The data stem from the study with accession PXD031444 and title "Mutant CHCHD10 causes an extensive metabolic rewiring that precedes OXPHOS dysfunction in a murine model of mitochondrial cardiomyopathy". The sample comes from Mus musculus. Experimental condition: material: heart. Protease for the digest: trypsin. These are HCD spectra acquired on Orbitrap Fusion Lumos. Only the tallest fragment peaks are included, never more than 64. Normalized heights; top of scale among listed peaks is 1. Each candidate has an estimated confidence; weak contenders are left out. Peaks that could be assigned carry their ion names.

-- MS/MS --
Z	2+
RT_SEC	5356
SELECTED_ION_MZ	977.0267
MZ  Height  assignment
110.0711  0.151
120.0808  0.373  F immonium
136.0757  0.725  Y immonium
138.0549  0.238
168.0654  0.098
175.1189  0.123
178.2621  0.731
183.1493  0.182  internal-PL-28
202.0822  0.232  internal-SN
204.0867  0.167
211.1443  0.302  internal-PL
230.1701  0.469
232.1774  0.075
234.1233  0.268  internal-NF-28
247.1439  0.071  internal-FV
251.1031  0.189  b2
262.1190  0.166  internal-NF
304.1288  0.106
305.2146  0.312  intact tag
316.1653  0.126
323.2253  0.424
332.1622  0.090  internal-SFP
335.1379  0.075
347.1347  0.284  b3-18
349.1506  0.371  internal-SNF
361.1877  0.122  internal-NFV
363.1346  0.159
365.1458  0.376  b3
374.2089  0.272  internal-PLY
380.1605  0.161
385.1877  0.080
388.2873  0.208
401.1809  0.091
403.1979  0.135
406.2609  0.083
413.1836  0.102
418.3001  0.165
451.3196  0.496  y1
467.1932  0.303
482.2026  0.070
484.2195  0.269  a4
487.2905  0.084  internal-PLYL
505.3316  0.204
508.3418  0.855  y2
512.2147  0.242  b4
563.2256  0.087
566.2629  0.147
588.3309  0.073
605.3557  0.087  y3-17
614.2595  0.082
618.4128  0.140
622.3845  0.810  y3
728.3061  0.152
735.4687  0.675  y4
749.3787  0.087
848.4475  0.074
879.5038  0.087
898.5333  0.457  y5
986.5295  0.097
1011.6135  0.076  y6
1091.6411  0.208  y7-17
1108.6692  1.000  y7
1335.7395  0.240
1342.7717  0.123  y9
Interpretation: YSNFVSFPLYLNGK[+304.2071] (99%)
Modifications: a TMTpro tag on K14
Chemical formula: C88[13C]7H138N18[15N]2O24
Monoisotopic mass: 1952.0368 Da
Bonds covered: 11 of 13
Protein match: Heat shock protein 75 kDa, mitochondrial (Trap1, Q9CQN1)
Organism: Mus musculus